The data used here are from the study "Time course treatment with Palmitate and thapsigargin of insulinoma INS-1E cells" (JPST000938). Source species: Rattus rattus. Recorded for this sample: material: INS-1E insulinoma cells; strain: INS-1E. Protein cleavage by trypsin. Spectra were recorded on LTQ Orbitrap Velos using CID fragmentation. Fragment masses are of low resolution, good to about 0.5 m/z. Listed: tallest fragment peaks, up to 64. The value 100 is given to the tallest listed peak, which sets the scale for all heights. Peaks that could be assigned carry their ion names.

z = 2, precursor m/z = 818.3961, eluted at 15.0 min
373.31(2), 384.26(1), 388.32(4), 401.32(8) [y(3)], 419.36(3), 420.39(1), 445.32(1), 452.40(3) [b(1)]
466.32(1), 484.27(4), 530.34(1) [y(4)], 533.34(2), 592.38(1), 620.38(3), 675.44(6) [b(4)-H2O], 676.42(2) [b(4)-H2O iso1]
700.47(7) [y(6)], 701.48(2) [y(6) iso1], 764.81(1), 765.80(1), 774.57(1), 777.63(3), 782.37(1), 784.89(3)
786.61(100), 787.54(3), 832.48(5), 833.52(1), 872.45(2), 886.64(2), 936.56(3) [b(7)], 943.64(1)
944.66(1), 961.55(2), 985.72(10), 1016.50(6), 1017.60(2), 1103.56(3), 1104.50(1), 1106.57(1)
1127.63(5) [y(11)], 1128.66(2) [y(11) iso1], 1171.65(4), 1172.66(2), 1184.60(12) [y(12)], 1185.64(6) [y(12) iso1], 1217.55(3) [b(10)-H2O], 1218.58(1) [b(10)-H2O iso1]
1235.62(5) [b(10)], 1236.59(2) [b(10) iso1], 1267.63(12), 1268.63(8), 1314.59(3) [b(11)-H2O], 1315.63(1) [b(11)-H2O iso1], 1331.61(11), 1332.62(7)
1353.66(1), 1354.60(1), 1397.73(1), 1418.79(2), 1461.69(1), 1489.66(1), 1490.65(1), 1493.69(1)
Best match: [+304.2054]-M[+15.9949]GPSGGEGIEPER (prob. 99%)
PTMs: an iTRAQ 8-plex tag on the N-terminus and oxidation on M1
Molecular formula: C60[13C]7H110N19[15N]O25S
Calculated monoisotopic mass: 1634.7877 Da
Explained intensity: 23%
Backbone bonds with an ion: 5 of 12
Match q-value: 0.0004
Source protein: LIM and SH3 domain protein 1 (Lasp1, Q99MZ8)
Order taken from the database: P3-E7, G8-I9, P11-R13